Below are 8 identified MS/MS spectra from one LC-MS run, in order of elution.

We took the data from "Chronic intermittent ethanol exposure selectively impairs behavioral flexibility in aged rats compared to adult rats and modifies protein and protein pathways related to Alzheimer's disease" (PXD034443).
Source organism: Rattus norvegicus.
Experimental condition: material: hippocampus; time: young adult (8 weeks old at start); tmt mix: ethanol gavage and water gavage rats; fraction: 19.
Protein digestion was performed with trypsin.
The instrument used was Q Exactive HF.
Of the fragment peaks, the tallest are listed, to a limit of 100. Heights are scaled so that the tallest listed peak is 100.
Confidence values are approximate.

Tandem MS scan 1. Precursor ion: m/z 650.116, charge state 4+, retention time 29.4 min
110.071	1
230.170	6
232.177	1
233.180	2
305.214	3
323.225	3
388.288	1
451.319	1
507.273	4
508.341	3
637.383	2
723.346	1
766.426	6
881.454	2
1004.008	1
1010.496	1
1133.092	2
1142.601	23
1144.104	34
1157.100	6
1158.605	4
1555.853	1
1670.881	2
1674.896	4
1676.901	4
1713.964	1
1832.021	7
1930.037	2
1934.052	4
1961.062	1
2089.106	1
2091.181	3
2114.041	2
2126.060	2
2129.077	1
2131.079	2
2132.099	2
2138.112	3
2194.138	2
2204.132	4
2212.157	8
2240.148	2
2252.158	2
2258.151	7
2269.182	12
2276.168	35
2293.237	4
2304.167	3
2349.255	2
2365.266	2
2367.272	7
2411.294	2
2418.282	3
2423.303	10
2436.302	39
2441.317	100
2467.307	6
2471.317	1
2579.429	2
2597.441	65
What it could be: {"[TMTpro]-SDSEK[TMTpro]K[TMTpro]EDEEGK[TMTpro]": "90%"}
Share of listed intensity explained: 22%
Precursor neutral mass: 2596.435 Da
Assignments:
intact tag: 305.21
y1: 451.32
b2: 507.27
y2: 508.34
y3: 637.38
b4: 723.35
y4: 766.43
y5: 881.45
y6: 1010.50
b8: 1832.02
b9: 1961.06
y10: 2091.18
precursor: 2597.44

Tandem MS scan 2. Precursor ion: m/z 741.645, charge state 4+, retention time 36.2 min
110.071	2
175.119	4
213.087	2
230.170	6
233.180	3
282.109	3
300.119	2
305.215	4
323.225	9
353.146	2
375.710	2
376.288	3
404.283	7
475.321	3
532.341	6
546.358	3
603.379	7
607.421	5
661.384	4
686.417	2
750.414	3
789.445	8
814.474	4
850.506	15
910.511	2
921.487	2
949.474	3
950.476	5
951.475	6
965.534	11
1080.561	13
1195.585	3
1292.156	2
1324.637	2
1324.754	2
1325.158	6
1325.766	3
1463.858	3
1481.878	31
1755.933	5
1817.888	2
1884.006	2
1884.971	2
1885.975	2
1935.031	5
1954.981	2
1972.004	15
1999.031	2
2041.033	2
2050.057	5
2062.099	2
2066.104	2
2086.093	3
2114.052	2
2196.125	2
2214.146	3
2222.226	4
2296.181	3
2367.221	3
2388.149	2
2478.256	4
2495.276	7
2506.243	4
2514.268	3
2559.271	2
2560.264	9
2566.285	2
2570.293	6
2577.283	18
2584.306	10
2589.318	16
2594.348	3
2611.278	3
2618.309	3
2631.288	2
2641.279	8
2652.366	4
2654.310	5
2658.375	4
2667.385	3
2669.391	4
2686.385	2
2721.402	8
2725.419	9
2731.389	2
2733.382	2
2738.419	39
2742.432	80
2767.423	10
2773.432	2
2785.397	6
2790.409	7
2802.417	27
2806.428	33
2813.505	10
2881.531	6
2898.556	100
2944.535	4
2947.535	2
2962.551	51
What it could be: {"[TMTpro]-VQAM[Oxidation]QISEK[TMTpro]EDDDNEK[TMTpro]R": "90%"}
Share of listed intensity explained: 16%
Organism: Rattus norvegicus
Precursor neutral mass: 2962.551 Da
Assignments:
y1: 175.12
intact tag: 305.22
a1: 376.29
b1: 404.28
b2: 532.34
b3: 603.38
y2: 607.42
b4-CH4SO: 686.42
b4: 750.41
b5-CH4SO: 814.47
y4: 850.51
y5: 965.53
y6: 1080.56
y7: 1195.59
y8: 1324.64
b11: 1884.01
y10: 1885.98
b12-CH4SO: 1935.03
y11-H2O: 1954.98
b12: 1999.03
b13-CH4SO: 2050.06
y12: 2086.09
b13: 2114.05
y13-H2O: 2196.13
y13: 2214.15
y16: 2560.26

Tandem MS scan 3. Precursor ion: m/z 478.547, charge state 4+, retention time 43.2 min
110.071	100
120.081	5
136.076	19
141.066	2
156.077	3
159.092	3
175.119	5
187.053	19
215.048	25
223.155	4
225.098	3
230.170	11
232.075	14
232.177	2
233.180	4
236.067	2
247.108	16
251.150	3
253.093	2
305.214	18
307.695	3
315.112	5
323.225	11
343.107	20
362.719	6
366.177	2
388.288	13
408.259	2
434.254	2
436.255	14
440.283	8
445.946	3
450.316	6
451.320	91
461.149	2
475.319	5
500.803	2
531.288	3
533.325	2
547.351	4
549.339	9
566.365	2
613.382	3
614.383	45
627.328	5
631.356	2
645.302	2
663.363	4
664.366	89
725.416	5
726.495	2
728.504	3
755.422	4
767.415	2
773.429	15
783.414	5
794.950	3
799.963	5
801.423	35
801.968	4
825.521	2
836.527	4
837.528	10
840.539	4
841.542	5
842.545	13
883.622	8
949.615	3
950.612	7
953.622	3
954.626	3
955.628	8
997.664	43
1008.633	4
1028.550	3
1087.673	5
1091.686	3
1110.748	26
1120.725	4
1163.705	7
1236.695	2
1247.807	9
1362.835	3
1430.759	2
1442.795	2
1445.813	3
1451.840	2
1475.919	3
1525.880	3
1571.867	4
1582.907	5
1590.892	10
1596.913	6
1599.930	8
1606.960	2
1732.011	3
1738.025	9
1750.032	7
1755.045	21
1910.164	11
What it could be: {"[TMTpro]-MLDHLNK[TMTpro]K[TMTpro]": "99%"}
Share of listed intensity explained: 50%
Precursor neutral mass: 1910.159 Da
Assignments:
immonium H: 110.07
int HL-CO: 223.16
int DH-CO: 225.10
int HL: 251.15
int DH: 253.09
intact tag: 305.21
int LDH: 366.18
a1: 408.26
b1: 436.26
y1: 451.32
int NK[TMTpro]: 547.35
b2: 549.34
b3: 664.37
a4: 773.43
b4-H2O: 783.41
b4: 801.42
y2: 883.62
y3: 997.66
b6: 1028.55
y4: 1110.75
y5: 1247.81
y6: 1362.84
y7: 1475.92

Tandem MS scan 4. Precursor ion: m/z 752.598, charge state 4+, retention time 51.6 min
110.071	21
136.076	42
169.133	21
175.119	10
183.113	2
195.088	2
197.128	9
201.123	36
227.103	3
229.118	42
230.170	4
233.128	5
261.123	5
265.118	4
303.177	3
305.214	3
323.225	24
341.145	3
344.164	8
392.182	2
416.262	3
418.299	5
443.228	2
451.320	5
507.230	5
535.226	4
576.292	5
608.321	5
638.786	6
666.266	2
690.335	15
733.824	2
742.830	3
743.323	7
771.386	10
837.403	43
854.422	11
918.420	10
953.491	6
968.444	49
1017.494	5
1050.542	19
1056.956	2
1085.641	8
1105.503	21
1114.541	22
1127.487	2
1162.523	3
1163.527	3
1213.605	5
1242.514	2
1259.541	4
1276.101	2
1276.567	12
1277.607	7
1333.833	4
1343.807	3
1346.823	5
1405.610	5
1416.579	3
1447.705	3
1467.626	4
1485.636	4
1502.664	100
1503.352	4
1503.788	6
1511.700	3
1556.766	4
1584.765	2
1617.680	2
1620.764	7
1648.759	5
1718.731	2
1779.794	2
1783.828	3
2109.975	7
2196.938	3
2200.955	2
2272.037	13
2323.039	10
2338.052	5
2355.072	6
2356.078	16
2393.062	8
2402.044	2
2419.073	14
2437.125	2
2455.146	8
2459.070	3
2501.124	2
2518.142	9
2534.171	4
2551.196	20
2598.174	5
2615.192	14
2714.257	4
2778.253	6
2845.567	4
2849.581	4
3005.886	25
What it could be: {"[TMTpro]-VEYPVM[Oxidation]YSTDPENGHMFNC[Carbamidomethyl]IQR": "99%"}
Share of listed intensity explained: 43%
Organism: Rattus norvegicus
Precursor neutral mass: 3006.363 Da
Assignments:
immonium H: 110.07
immonium Y: 136.08
y1: 175.12
y2: 303.18
intact tag: 305.21
int PEN: 341.15
int PVM[Oxidation]: 344.16
y3: 416.26
int YPVM[Oxidation]: 507.23
int PENGH: 535.23
y4: 576.29
y10²⁺: 638.79
int PENGHM: 666.27
y5: 690.34
y12-H2O²⁺: 742.83
y12-NH3²⁺: 743.32
y6: 837.40
y7: 968.44
y8: 1105.50
y9: 1162.52
y9 M+1: 1163.53
y10-NH3: 1259.54
y10: 1276.57
y11: 1405.61
y12-NH3: 1485.64
y12: 1502.66
b11-H2O: 1584.77
y13: 1617.68
y14: 1718.73
y18-H2O: 2196.94

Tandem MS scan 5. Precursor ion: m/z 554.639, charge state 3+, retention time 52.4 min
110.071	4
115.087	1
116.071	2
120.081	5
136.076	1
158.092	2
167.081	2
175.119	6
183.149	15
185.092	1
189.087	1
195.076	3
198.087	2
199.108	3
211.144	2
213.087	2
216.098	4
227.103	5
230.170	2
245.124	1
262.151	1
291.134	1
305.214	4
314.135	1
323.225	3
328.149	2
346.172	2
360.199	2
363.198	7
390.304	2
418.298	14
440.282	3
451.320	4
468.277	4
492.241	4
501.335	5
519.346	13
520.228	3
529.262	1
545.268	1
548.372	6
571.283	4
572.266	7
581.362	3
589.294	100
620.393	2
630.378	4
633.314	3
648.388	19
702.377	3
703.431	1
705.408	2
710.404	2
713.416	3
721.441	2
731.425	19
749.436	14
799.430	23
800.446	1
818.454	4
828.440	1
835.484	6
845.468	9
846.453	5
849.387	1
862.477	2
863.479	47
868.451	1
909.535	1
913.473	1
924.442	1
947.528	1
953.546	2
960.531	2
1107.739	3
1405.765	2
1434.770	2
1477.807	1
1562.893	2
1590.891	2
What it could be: {"[TMTpro]-LTETNPIPETSR": "99%"}
Share of listed intensity explained: 79%
Organism: Rattus norvegicus
Precursor neutral mass: 1660.895 Da
Assignments:
y1-NH3: 158.09
y1: 175.12
int PI-CO: 183.15
int TS: 189.09
int TN-H2O: 198.09
int PE-CO: 199.11
int PI: 211.14
int TN: 216.10
int PE: 227.10
y2-NH3: 245.12
y2: 262.15
intact tag: 305.21
int PET: 328.15
y3-NH3: 346.17
y3: 363.20
a1: 390.30
b1: 418.30
y4: 492.24
b2-H2O: 501.34
b2: 519.35
y5-H2O: 571.28
y5-NH3: 572.27
y5: 589.29
a3: 620.39
b3-H2O: 630.38
b3: 648.39
y6: 702.38
a4: 721.44
b4-H2O: 731.43
b4: 749.44
y7: 799.43
a5: 835.48
b5-H2O: 845.47
b5-NH3: 846.45
b5: 863.48
y8: 913.47
b6: 960.53
Probable co-eluting peptide: [TMTpro]-YIETSELC[Carbamidomethyl]GGAR [z=3] - y4 360.20, y5 520.23, b2 581.36, y6 633.31, b3 710.40, y8 849.39

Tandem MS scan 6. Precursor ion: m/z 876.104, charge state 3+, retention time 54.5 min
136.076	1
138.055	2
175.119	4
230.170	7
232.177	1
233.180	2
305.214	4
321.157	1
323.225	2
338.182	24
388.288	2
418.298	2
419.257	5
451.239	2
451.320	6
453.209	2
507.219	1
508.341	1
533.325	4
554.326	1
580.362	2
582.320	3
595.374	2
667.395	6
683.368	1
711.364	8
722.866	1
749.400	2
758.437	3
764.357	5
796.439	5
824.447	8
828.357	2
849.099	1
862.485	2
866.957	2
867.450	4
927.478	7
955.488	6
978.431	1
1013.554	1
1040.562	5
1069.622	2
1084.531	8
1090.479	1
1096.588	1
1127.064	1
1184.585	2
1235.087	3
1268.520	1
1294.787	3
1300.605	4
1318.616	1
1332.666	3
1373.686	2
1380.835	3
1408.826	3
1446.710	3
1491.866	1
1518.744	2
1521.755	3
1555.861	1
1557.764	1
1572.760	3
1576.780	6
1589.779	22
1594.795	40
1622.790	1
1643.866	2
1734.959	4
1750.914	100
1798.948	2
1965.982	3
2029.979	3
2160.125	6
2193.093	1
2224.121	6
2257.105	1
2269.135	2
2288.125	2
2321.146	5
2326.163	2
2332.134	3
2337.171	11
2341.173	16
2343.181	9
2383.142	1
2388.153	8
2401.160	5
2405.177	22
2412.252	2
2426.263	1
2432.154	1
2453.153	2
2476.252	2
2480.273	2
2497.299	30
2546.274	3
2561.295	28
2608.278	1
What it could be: {"[TMTpro]-LDSELK[TMTpro]NM[Oxidation]QDM[Oxidation]VEDYR": "90%"}
Share of listed intensity explained: 13%
Organism: Homo sapiens
Precursor neutral mass: 2625.290 Da
Assignments:
immonium Y: 136.08
y1: 175.12
intact tag: 305.21
y2-NH3: 321.16
y2: 338.18
b1: 418.30
y3: 453.21
b2: 533.33
b4: 749.40
y6-CH4SO: 764.36
y6: 828.36
b5: 862.49
y10-CH4SO: 1268.52
b6: 1294.79
a7: 1380.84
b7: 1408.83
b8-CH4SO: 1491.87
b8: 1555.86
b10-CH4SO: 1734.96
b10: 1798.95
y14-CH4SO: 2029.98
Probable co-eluting peptide: [TMTpro]-NYELMESEK[TMTpro] [z=2] - y1 451.32, y2 580.36, b2 582.32, y3 667.40, b3 711.36, y4 796.44, b4 824.45, y5 927.48, b5 955.49, y6 1040.56, b6 1084.53, b8 1300.61, y8 1332.67

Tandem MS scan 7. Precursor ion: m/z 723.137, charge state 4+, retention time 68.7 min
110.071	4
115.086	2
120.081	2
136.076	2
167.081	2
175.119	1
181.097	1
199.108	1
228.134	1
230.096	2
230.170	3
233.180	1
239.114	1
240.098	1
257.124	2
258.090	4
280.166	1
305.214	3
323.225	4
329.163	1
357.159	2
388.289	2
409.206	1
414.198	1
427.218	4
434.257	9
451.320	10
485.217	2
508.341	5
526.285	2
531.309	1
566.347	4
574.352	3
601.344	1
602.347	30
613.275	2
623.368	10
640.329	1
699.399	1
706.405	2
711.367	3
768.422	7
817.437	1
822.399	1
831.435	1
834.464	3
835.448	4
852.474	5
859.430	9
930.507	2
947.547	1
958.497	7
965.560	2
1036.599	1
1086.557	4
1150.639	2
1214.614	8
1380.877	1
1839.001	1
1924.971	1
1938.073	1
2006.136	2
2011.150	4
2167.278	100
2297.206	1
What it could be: {"[TMTpro]-EPAPC[Carbamidomethyl]VQQPTVEVNALQTGDK[TMTpro]": "99%"}
Share of listed intensity explained: 45%
Organism: Rattus norvegicus
Precursor neutral mass: 2888.519 Da
Assignments:
intact tag: 305.21
int PC[Carbamidomethyl]V: 357.16
int EVNA: 414.20
int PTVE: 427.22
b1: 434.26
y1: 451.32
int PC[Carbamidomethyl]VQ: 485.22
int PTVEV: 526.29
b2: 531.31
y2: 566.35
a3: 574.35
b3: 602.35
int PC[Carbamidomethyl]VQQ: 613.28
y3: 623.37
int PTVEVN: 640.33
b4: 699.40
y4-H2O: 706.41
a5: 831.44
y5-H2O: 834.46
y5-NH3: 835.45
y5: 852.47
b5: 859.43
a6: 930.51
y6-H2O: 947.55
b6: 958.50
y6: 965.56
y7: 1036.60
b7: 1086.56
y8: 1150.64
b8: 1214.61
b15: 1924.97

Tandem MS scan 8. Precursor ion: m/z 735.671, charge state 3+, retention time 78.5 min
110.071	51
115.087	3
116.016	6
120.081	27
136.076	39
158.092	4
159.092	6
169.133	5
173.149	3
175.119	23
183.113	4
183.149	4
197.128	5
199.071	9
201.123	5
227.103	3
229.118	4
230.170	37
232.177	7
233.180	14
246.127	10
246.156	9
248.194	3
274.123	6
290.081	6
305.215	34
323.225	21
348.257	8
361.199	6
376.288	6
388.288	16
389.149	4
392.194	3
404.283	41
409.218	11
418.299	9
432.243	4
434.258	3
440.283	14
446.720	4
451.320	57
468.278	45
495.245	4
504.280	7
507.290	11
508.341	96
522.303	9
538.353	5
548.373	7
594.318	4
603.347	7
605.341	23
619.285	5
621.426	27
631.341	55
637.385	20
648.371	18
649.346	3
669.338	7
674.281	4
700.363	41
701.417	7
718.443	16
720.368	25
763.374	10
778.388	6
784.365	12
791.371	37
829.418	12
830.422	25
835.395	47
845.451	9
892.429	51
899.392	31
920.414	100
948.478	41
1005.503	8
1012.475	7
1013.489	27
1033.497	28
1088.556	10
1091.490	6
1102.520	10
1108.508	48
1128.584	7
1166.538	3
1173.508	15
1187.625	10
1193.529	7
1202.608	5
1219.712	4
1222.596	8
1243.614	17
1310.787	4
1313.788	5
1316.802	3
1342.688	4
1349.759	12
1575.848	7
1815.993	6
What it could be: {"[TMTpro]-YYC[Carbamidomethyl]ELC[Carbamidomethyl]LDDM[Oxidation]LYAR": "99%"}
Share of listed intensity explained: 42%
Precursor neutral mass: 2203.991 Da
Assignments:
immonium Y: 136.08
y1-NH3: 158.09
y1: 175.12
y2: 246.16
intact tag: 305.22
int C[Carbamidomethyl]LD: 389.15
y3-NH3: 392.19
y3: 409.22
a1: 440.28
b1: 468.28
y4: 522.30
a2: 603.35
y5-CH4SO: 605.34
b2: 631.34
y5: 669.34
y6-CH4SO: 720.37
a3: 763.37
y6: 784.37
b3: 791.37
y7-CH4SO: 835.40
y7: 899.39
b4: 920.41
y8-CH4SO: 948.48
a5: 1005.50
y8: 1012.48
b5: 1033.50
y9-CH4SO: 1108.51
b6: 1193.53